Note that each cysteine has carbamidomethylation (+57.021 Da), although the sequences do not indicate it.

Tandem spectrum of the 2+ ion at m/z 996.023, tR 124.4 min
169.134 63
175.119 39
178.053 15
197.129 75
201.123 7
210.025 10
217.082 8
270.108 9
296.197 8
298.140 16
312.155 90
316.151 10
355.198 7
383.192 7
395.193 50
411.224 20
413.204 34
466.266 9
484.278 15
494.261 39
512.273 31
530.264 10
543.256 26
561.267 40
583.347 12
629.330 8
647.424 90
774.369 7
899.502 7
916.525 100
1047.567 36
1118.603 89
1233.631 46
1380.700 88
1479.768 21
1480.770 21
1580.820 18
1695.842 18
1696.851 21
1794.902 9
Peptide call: VPVDTVFDAMPGDLFVLR (prob. 0.99)
PTMs: none
Molecular formula: C92H143N21O26S
Theoretical neutral mass: 1990.0234 Da
Bonds covered: 11 of 17
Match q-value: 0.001
Residues whose order the peaks leave open: V1-P2, P11-D13, L14-L17
Annotated peaks: 175.119 -> y1 | 647.424 -> y5 | 916.525 -> y8 | 1047.567 -> y9 | 1118.603 -> y10 | 1233.631 -> y11 | 1380.700 -> y12 | 1479.768 -> y13 | 1580.820 -> y14 | 1695.842 -> y15 | 1794.902 -> y16 | 197.129 -> b2 | 296.197 -> b3 | 411.224 -> b4 | 512.273 -> b5 | 899.502 -> y8-NH3 | 494.261 -> b5-H2O | 169.134 -> a2 | 484.278 -> a5 | 201.123 -> int TV | 217.082 -> int DT | 270.108 -> int PGD | 298.140 -> int VDT-H2O | 312.155 -> int PVD | 316.151 -> int VDT | 383.192 -> int PGDL | 413.204 -> int PVDT | 530.264 -> int PGDLF | 629.330 -> int PGDLFV | 1480.770 -> y13 iso1 | 1696.851 -> y15 iso1

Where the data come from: Conditions of this sample: organism: Montipora capitata; material: coral tissue and skeletal matrix. Proteolytic enzyme: trypsin. Fragmentation was carried out by HCD, with Q Exactive as the instrument.